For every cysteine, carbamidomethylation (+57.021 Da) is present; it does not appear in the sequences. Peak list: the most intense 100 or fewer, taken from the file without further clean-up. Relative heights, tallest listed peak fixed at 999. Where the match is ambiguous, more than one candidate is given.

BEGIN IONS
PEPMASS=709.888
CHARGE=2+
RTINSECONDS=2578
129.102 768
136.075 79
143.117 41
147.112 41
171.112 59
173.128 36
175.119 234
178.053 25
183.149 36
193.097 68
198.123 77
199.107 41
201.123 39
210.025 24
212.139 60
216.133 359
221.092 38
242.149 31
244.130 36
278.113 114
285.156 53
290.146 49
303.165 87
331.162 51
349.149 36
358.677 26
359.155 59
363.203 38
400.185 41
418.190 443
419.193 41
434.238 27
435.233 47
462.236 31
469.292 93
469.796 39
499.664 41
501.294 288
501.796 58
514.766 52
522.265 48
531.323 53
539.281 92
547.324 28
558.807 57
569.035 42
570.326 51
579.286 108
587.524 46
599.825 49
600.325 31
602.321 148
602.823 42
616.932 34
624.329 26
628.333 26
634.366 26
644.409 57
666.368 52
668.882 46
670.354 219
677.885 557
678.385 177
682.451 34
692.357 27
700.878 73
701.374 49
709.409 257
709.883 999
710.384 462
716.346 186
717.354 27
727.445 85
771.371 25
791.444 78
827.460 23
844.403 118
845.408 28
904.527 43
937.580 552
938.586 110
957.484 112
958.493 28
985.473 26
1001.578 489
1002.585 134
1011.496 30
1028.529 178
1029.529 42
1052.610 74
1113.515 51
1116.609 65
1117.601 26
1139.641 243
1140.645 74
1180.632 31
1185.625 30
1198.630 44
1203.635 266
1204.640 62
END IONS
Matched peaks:
m/z 175.119: y1 +R
m/z 290.146: y2 +D
m/z 531.323: y4 +LK
m/z 644.409: y5 +L
m/z 791.444: y6 +M(+15.99)
m/z 904.527: y7 +I
m/z 1001.578: y8 +P
m/z 501.294: y8^2
m/z 1116.609: y9 +D
m/z 558.807: y9^2
m/z 1203.635: y10 +S
m/z 602.321: y10^2
m/z 666.368: y11^2 +K
m/z 216.133: b2 +SK
m/z 303.165: b3 +S
m/z 418.190: b4 +D
m/z 628.333: b6 +PI
m/z 727.445: y6-CH4SO
m/z 937.580: y8-CH4SO
m/z 469.292: y8-CH4SO^2
m/z 1052.610: y9-CH4SO
m/z 1139.641: y10-CH4SO
m/z 1185.625: y10-H2O
m/z 570.326: y10-CH4SO^2
m/z 634.366: y11-CH4SO^2
m/z 198.123: b2-H2O
m/z 199.107: b2-NH3
m/z 285.156: b3-H2O
m/z 400.185: b4-H2O
m/z 677.885: p-CH4SO^2
m/z 700.878: p-H2O^2
m/z 709.883: p^2
m/z 331.162: int KSD
m/z 419.193: b4 13C
m/z 469.796: y8-CH4SO^2 13C
m/z 501.796: y8^2 13C
m/z 602.823: y10^2 13C
m/z 678.385: p-CH4SO^2 13C
m/z 701.374: p-H2O^2 13C
m/z 710.384: p^2 13C
m/z 938.586: y8-CH4SO 13C
m/z 1002.585: y8 13C
m/z 1117.601: y9 13C
m/z 1140.645: y10-CH4SO 13C
m/z 1204.640: y10 13C
Potential peptides: {"SKSDPIM(+15.99)LLKDR": "99%"}
Modifications: oxidation on M7
Calculated monoisotopic mass: 1417.7599 Da
Explained intensity: 65%
Measured neutral mass: 1417.761 Da
Stretches of unproven order: L9-K10
Probable co-eluting peptide: GYGIALQHGSPYR, 2+, precursor 709.86. Ions: b2 221.092, b3 278.113, y3 435.233, b5 462.236, y4 522.265, y5 579.286, y6 716.346, y7 844.403, y8 957.484, y9 1028.529, y11 1198.630

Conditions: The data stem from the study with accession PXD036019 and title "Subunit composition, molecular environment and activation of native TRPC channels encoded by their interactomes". Organisms in this study: Mus musculus and Rattus norvegicus. The sample: material: brain plasma membrane-enriched fraction; genotype: TRPC1 knockout; treatment: affinity purification with anti-TRPC1 antibodies (1A+1B); extract: solubilised in ComplexioLyte CL-91. The peptides result from digestion with trypsin.